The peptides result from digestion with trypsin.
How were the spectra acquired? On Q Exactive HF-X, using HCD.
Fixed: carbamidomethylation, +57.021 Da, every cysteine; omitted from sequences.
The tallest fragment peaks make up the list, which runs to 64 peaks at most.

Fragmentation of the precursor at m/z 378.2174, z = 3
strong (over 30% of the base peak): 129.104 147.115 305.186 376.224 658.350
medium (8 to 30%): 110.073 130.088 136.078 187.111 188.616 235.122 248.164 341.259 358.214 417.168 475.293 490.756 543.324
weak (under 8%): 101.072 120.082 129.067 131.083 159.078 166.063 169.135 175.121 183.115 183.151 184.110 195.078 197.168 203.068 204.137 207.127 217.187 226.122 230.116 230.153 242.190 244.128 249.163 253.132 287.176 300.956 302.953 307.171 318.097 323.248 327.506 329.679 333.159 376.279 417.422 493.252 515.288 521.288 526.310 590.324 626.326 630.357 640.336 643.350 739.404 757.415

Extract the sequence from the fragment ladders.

From precursor m/z 378.2174 and charge 3+, the neutral mass comes to 1131.630 Da.

The y series goes from the C-terminus, and its starting value is water plus a proton (19.018):
y1 147.115: +128.097 = K
y2 248.164: +101.049 = T
y3 305.186: +57.022 = G
y4 376.224: +71.038 = A
y5 475.293: +99.069 = V
y6 590.324: +115.031 = D
Gap between the last y ion and the whole peptide (MH+): 542.31 = a stretch that the mass alone does not identify

b ions, from the N-terminus, starting at a proton (1.007):
b2 242.190: +241.183 = possibly K + L/I
b3 341.259: +99.069 = V
b5 543.324: +202.065 = possibly A + M, or D + S
b6 658.350: +115.026 = D
b7 757.415: +99.065 = V

Together the steps give <gap 241.183>V<gap 202.065>DVAGTK, with each open stretch written as its mass.

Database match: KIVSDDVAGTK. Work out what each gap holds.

- KI: calculated 241.179, observed 241.183
- SD: calculated 202.059, observed 202.065
The peptide's calculated mass is 1131.614 Da.

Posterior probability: 99%
Interpreted peaks: internal AG-CO = 101.072, internal AG = 129.067, y1-H2O = 129.104, y1-NH3 = 130.088, internal GT-CO = 131.083, y1 = 147.115, internal GT = 159.078, internal VS = 187.111, y4 2+ = 188.616, internal SD = 203.068, internal AGT = 230.116, y2-H2O = 230.153, b2 = 242.190, y2 = 248.164, y3-H2O = 287.176, y3 = 305.186, internal SDD = 318.097, b3-H2O = 323.248, b6 2+ = 329.679, b3 = 341.259, y4-H2O = 358.214, y4 = 376.224, internal VSDD = 417.168, y5 = 475.293, b5 = 543.324, y6 = 590.324, a6 = 630.357, b6-H2O = 640.336, b6 = 658.350, b7-H2O = 739.404, b7 = 757.415